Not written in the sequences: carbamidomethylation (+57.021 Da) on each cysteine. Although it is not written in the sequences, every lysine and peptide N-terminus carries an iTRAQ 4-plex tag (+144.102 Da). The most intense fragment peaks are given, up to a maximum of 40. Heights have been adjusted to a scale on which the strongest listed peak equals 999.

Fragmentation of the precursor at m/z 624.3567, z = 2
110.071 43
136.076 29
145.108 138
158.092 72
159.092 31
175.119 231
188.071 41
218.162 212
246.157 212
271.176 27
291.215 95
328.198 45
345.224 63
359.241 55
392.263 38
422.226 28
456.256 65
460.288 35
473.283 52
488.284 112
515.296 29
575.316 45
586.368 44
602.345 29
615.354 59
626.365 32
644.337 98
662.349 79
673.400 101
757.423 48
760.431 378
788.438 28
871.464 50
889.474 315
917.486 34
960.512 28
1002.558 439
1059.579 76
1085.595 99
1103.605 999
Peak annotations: {"1002.558": "y9", "760.431": "y7", "889.474": "y8", "175.119": "y1", "218.162": "a1", "246.157": "b1", "145.108": "whole tag", "488.284": "b3", "673.400": "y6", "644.337": "b5-H2O", "662.349": "b5", "158.092": "y1-NH3", "456.256": "y4-NH3", "345.224": "y3", "615.354": "p-H2O++", "359.241": "b2", "473.283": "y4", "871.464": "y8-H2O", "757.423": "b6-H2O", "575.316": "b4", "328.198": "y3-NH3", "586.368": "y5", "460.288": "a3", "960.512": "b8", "271.176": "y2-NH3"}
Interpretation: TLESSIQGLR
Assignment confidence: 0.99
Chemical formula: C50[13C]3H94N15[15N]O18
Error: -1.2 ppm
Intensity explained: 65%
Backbone bonds with an ion: 9 of 9
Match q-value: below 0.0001
Taxon: Mus musculus
Residues whose order the peaks leave open: none

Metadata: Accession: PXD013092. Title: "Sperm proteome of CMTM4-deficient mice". The sample analysed here came from Mus musculus. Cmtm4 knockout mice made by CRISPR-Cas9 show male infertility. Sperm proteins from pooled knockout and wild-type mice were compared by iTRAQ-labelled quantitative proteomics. Recorded for this sample: material: sperm; itraq mix: Cmtm4 knockout and wild type. The proteins underwent trypsin digestion. Recorded on Q Exactive.